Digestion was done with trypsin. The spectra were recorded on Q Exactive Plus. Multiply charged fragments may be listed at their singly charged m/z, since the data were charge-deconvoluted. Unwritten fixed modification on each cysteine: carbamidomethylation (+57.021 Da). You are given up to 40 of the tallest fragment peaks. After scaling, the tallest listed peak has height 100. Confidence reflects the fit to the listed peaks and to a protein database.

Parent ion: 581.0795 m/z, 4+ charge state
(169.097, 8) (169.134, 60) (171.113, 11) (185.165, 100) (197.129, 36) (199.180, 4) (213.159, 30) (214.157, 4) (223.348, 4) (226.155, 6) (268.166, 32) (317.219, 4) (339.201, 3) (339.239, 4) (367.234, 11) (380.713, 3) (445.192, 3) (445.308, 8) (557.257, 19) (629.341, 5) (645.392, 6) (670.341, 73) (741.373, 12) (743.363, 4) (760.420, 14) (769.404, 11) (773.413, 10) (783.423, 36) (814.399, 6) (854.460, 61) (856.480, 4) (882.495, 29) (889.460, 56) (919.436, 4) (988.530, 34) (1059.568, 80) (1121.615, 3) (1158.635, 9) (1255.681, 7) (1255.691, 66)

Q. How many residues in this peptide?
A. Residues: 22.

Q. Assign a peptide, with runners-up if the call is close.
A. LVPKDSELLAPVAVEDAEKAVK 0.99

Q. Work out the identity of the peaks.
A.
317.219: y3
445.308: y4
645.392: y6
760.420: y7
380.713: y7++
889.460: y8
988.530: y9
1059.568: y10
1158.635: y11
1255.691: y12
213.159: b2
769.404: b7
882.495: b8
268.166: b5-H2O++
185.165: a2
169.097: int AP
169.134: int VP-CO
171.113: int VA
197.129: int VP
226.155: int PK
339.201: int APVA
367.234: int PVAV
445.192: int DSEL
557.257: int PKDSE
670.341: int PKDSEL